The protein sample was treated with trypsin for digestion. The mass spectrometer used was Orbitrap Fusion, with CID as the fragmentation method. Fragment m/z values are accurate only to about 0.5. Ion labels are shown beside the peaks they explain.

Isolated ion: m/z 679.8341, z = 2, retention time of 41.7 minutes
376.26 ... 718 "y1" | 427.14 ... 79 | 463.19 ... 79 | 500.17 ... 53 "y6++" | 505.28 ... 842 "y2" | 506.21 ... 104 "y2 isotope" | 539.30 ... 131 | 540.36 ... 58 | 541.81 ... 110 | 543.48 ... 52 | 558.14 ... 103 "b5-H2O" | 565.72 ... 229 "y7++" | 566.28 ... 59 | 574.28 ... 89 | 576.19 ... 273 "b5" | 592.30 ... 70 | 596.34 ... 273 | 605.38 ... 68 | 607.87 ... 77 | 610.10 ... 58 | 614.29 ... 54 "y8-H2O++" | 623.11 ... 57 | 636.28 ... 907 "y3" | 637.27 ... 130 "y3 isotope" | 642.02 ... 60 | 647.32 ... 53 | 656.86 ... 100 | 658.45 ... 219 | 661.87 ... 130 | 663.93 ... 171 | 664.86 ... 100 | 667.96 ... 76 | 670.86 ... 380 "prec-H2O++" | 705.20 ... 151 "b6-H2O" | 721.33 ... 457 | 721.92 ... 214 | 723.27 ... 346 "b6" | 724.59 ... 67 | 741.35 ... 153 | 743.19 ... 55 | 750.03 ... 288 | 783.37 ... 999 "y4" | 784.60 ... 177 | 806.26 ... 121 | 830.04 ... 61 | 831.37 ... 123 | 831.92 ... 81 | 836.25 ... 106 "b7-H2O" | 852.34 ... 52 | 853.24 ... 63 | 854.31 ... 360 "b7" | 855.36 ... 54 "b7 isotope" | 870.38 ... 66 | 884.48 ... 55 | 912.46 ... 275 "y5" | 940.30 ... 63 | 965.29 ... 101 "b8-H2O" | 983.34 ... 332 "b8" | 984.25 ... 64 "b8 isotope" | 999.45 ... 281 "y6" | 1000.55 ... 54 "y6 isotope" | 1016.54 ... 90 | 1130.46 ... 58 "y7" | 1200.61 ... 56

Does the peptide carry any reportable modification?
The answer is yes: a TMT 6/10/11-plex tag on K9.

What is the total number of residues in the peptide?
The peptide has 9 residues.

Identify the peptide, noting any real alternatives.
IDMSEFMEK[TMT6plex]
Match confidence: 99%

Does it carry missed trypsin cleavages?
No site was missed.